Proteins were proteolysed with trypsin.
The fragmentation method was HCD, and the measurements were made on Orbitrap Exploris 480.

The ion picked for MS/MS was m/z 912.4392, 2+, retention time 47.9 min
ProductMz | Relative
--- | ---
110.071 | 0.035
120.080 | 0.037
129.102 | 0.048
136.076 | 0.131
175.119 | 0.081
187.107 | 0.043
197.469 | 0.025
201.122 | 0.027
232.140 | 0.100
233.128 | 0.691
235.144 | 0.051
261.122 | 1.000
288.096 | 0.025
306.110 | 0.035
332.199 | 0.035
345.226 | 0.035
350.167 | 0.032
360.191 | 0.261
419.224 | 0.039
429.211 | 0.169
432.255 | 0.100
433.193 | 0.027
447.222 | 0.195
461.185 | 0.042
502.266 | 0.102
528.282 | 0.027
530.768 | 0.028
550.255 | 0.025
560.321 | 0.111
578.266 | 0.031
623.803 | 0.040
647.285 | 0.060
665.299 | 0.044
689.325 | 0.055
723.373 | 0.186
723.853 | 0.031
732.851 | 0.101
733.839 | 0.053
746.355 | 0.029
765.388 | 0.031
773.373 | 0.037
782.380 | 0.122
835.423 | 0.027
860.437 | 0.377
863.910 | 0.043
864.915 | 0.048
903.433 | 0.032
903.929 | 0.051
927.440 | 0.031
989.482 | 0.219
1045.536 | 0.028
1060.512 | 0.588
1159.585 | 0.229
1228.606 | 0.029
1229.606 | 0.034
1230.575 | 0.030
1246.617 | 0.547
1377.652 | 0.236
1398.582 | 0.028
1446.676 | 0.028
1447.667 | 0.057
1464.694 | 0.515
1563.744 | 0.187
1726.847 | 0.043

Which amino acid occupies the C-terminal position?
R, that is, arginine.

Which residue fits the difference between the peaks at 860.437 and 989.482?
The two peaks differ by 129.045; this matches glutamate (E), residue mass 129.043.

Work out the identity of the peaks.
175.119 (y1), 232.140 (y2), 345.226 (y3), 432.255 (y4), 560.321 (y5), 723.373 (y6), 860.437 (y7), 989.482 (y8), 1060.512 (y9), 530.768 (y9^2), 1159.585 (y10), 1246.617 (y11), 623.803 (y11^2), 1377.652 (y12), 689.325 (y12^2), 1464.694 (y13), 732.851 (y13^2), 1563.744 (y14), 782.380 (y14^2), 1726.847 (y15), 863.910 (y15^2), 261.122 (b2), 360.191 (b3), 447.222 (b4), 578.266 (b5), 665.299 (b6), 1228.606 (y11-H2O), 1229.606 (y11-NH3), 1446.676 (y13-H2O), 1447.667 (y13-NH3), 723.853 (y13-H2O^2), 773.373 (y14-H2O^2), 429.211 (b4-H2O), 647.285 (b6-H2O), 746.355 (b7-H2O), 233.128 (a2), 332.199 (a3), 903.433 (precursor-H2O^2), 903.929 (precursor-NH3^2), 187.107 (internal-VS), 201.122 (internal-SL), 306.110 (internal-SMS), 350.167 (internal-YVS), 110.071 (immonium H), 136.076 (immonium Y)

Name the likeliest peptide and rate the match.
1. PYVSMSVAEHYQSLGR - confident, 99%

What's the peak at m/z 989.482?
The ion observed at m/z 989.482 is y8. It represents the last 8 residues (EHYQSLGR), charge 1+.